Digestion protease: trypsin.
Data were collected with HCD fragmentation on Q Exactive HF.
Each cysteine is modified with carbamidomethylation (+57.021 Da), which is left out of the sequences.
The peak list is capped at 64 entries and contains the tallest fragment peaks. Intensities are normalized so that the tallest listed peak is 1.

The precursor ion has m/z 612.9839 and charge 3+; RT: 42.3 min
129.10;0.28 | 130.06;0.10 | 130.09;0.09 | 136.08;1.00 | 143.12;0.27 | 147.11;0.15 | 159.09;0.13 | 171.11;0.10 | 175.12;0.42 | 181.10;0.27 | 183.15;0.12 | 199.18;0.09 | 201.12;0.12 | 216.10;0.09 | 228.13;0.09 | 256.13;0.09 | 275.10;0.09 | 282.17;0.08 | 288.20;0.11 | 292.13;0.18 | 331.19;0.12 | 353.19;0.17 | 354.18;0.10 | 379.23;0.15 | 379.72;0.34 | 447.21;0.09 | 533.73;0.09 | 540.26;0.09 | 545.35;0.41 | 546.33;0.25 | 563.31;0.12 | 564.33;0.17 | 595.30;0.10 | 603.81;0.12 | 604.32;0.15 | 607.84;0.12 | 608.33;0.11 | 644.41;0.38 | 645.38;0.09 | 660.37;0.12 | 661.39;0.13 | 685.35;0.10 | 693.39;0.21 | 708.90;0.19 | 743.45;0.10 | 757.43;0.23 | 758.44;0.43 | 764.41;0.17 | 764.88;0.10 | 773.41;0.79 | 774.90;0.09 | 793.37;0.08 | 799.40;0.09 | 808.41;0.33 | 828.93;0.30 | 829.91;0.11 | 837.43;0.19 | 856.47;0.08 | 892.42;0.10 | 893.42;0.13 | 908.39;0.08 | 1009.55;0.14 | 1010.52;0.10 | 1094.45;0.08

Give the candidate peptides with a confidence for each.
1. YQESDRQ[Deamidated]WVVGLLSR | 95%

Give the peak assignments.
- 175.12: y1
- 545.35: y5
- 644.41: y6
- 607.84: y10++
- 708.90: y12++
- 773.41: y13++
- 837.43: y14++
- 292.13: b2
- 1094.45: b8
- 764.41: y13-H2O++
- 764.88: y13-NH3++
- 828.93: y14-NH3++
- 275.10: b2-NH3
- 136.08: immonium Y
- 159.09: immonium W

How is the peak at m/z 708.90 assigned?
m/z 708.90 represents y12++, namely the last 12 residues (SDRQWVVGLLSR), charge 2+.

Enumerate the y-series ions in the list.
y1, y5, y6, y10, y12, y13 and y14.

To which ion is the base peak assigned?
The ion immonium Y accounts for m/z 136.08: the immonium ion of tyrosine.